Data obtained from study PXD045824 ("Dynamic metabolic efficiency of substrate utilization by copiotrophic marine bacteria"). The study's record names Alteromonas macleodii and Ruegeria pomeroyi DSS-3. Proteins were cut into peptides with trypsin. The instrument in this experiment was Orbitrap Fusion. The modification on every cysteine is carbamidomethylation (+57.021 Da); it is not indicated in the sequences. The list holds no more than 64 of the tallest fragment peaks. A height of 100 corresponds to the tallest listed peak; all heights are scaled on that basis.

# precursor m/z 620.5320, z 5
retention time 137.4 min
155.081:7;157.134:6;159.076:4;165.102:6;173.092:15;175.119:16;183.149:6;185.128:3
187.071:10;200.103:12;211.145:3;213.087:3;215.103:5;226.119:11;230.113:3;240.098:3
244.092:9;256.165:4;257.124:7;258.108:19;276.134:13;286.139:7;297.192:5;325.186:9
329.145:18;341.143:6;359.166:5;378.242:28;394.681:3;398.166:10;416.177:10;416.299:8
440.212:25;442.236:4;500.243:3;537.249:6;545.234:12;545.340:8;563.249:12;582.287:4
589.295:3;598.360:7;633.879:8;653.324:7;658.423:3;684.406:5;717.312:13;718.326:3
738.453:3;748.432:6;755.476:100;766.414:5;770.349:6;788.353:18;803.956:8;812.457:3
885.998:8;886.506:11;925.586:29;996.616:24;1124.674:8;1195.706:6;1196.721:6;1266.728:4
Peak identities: y6 at 755.476, y8 at 925.586, y6 2+ at 378.242, internal-PGAVD at 440.212, y9 at 996.616, internal-DAA at 258.108, internal-DAAA at 329.145, b9 at 788.353, y1 at 175.119, b2 at 173.092, b8 at 717.312, internal-FQ at 276.134, internal-AQ at 200.103, b6 at 563.249, b6-H2O at 545.234, y16 2+ isotope at 886.506, internal-PGA at 226.119, b5 at 416.177, internal-AD at 187.071, b5-H2O at 398.166, internal-PGAV at 325.186, internal-ADG at 244.092, y4 at 545.340, y3 at 416.299, y15-NH3 2+ at 803.956, y16 2+ at 885.998, y10 at 1124.674, y12 2+ at 633.879, y11 2+ at 598.360, internal-QQ at 257.124, internal-AVD at 286.139, b2-H2O at 155.081, internal-AL-CO at 157.134, b9-H2O at 770.349, internal-IP-CO at 183.149, y11 at 1195.706, y14 2+ at 748.432, y13 2+ at 684.406, internal-VD at 215.103, internal-AD-CO at 159.076, internal-AAL at 256.165, internal-AL at 185.128, y5 at 658.423, internal-IP at 211.145, y15 2+ at 812.457, internal-QT at 230.113, y6-NH3 at 738.453
Possible identities: {"TADGAFPGAVDAAALFQQTAAQAGIPLEIKR": 0.99}
Modifications: none | Error: +1.3 ppm | Share of listed intensity explained: 88% | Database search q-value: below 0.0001 | Protein match: Peptide/nickel/opine uptake family ABC transporter, periplasmic substrate-binding protein (SPO2995, Q5LP55) | Location: 405-435 | Taxon: Ruegeria pomeroyi | Precursor neutral mass: 3097.624 Da